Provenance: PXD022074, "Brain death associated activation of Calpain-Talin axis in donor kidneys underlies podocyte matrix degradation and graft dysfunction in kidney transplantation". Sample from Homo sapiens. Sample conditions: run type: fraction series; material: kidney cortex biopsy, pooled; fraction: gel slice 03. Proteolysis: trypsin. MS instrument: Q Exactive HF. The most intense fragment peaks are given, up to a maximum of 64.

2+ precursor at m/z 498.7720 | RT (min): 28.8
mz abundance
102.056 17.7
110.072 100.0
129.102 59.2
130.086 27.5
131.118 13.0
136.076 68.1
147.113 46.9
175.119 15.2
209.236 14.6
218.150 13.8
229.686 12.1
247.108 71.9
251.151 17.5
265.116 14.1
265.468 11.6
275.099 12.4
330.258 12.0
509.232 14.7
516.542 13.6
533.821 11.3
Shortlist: unidentified
Observed mass: 995.529 Da